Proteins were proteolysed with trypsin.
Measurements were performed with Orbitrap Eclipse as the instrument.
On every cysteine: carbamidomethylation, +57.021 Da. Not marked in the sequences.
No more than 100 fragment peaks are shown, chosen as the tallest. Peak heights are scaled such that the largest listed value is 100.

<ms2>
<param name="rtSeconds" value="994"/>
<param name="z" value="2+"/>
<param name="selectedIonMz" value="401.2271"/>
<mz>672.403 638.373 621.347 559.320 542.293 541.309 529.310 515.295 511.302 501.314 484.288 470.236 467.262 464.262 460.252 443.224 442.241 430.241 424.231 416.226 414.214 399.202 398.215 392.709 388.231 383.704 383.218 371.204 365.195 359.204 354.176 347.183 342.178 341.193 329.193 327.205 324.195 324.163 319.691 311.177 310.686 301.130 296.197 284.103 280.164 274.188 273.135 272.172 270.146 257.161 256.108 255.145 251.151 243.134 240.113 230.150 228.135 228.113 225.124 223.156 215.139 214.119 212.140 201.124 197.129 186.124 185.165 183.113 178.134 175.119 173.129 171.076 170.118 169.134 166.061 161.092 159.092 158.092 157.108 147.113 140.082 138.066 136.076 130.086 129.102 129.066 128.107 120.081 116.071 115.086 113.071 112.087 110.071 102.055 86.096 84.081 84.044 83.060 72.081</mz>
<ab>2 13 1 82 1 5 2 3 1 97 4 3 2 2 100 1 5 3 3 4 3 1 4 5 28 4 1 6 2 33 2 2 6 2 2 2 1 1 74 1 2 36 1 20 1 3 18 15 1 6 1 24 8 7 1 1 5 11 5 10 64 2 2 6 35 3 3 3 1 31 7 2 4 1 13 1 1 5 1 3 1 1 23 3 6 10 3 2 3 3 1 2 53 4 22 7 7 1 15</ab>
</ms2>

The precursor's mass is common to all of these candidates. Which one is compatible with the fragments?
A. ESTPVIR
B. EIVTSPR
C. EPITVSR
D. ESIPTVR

Best fit: B

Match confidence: 99%
Annotation: y4 (460.25), y5 (559.32), a2 (215.14), y3 (359.20), y1 (175.12), y2-NH3 (255.15), immonium L/I (86.10), y2 (272.17), immonium V (72.08), VT-CO internal (173.13), immonium E-H2O (84.04), b2 (243.13), y3-NH3 (342.18), VT internal (201.12), y1-NH3 (158.09), b2-H2O (225.12), y5-H2O (541.31), prec-NH3 2+ (392.71), y4-H2O (442.24), a1 (102.06), VT-H2O internal (183.11), immonium R-NH3 (112.09), y6 (672.40), y3-H2O (341.19), y4-NH3 (443.22), b3-H2O (324.20), y5 2+ (280.16), y1-H2O (157.11), y5-NH3 (542.29)